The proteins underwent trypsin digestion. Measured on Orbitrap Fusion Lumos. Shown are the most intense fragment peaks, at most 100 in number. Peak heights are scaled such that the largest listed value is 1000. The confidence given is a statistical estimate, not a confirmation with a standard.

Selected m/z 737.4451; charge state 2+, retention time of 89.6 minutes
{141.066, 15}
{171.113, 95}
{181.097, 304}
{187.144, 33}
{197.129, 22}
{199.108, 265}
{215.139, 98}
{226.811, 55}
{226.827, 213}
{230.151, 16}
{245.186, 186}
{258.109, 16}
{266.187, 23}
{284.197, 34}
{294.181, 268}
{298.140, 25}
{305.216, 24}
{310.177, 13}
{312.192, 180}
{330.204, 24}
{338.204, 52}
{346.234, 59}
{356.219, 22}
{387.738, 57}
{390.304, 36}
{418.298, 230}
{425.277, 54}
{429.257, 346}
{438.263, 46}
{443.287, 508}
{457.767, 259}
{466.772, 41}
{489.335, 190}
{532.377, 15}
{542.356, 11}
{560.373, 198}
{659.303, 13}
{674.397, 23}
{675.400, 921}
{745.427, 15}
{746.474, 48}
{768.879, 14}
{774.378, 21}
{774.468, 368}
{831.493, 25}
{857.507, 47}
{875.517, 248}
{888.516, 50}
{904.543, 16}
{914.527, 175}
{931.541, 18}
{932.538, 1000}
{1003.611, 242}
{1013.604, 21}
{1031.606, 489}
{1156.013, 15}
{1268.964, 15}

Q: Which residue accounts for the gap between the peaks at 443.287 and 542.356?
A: The gap comes to 99.069. The residue that fits is valine (V), residue mass 99.068.

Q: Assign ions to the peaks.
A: {"932.538": "b7", "675.400": "b4", "443.287": "y4", "1031.606": "b8", "774.468": "b5", "181.097": "int PT-H2O", "294.181": "int PTL-H2O", "199.108": "int PT", "875.517": "b6", "1003.611": "a8", "418.298": "b1", "560.373": "b3", "489.335": "b2", "245.186": "y2", "312.192": "int PTL", "914.527": "y9", "215.139": "int TL", "171.113": "int PT-CO", "346.234": "y3", "425.277": "y4-H2O", "746.474": "a5", "857.507": "b6-H2O", "390.304": "a1", "187.144": "int TL-CO", "305.216": "intact tag", "197.129": "int VP", "1013.604": "b8-H2O", "258.109": "int AAD", "904.543": "a7", "532.377": "a3", "542.356": "y5"}

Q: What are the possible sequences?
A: (+304.21)-LAADVTGVPTLL [confident]

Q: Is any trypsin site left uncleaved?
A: None present.

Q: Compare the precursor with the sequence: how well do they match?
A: Compared with the calculated m/z (737.4460), the error amounts to -1.2 ppm.